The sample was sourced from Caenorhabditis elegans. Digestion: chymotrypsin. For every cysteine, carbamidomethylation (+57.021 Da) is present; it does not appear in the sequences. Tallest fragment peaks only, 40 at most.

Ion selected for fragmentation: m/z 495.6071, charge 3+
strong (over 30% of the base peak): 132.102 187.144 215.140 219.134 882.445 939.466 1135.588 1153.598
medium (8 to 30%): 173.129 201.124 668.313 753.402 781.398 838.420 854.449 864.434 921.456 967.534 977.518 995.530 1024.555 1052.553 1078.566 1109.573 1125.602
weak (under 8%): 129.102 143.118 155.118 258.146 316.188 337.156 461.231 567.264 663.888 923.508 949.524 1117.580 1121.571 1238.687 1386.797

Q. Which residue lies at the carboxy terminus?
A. Leucine or isoleucine [L/I].

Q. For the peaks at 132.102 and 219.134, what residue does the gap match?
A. With a residue mass of 87.032, serine (S) matches the gap of 87.032.

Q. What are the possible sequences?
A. TLTGHRDTITGISL
Assignment confidence: 99%

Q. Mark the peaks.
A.
* 132.102 = y1
* 187.144 = a2
* 201.124 = y2-H2O
* 215.140 = b2
* 219.134 = y2
* 258.146 = GIS internal
* 316.188 = b3
* 753.402 = a7
* 781.398 = b7
* 854.449 = a8
* 864.434 = b8-H2O
* 882.445 = b8
* 967.534 = a9
* 977.518 = b9-H2O
* 995.530 = b9
* 1078.566 = b10-H2O
* 1125.602 = a11
* 1135.588 = b11-H2O
* 1153.598 = b11

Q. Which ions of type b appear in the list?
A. b2, b3, b7, b8, b9 and b11.

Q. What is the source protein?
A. U5 small nuclear ribonucleoprotein 40 kDa protein (snrp-40.1, Q19211), residues 202 to 215.